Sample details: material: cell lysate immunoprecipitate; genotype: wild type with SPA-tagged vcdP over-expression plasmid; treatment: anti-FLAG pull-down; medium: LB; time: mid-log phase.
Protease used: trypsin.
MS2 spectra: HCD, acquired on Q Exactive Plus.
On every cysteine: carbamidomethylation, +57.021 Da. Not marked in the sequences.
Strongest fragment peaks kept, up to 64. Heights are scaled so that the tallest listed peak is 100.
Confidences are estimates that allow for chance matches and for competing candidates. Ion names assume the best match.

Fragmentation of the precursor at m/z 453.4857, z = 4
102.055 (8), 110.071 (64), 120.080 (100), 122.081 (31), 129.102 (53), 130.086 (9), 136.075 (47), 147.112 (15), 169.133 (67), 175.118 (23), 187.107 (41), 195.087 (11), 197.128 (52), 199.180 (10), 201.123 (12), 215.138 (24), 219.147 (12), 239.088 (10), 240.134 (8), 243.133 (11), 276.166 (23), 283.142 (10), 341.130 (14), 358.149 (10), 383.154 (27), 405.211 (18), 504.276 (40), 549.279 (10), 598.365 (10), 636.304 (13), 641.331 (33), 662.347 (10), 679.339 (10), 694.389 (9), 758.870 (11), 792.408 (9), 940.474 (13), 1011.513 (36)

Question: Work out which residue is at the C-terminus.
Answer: R, arginine.

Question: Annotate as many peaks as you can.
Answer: 175.118 [y1], 276.166 [y2], 405.211 [y3], 504.276 [y4], 641.331 [y5], 940.474 [y8], 1011.513 [y9], 197.128 [b2], 169.133 [a2], 195.087 [int(GH)], 358.149 [int(YGH)], 102.055 [Imm-E], 110.071 [Imm-H], 120.080 [Imm-F], 136.075 [Imm-Y]

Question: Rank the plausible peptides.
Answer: VPVFYGHAEAVHVETR
ID confidence: confident
Also possible: none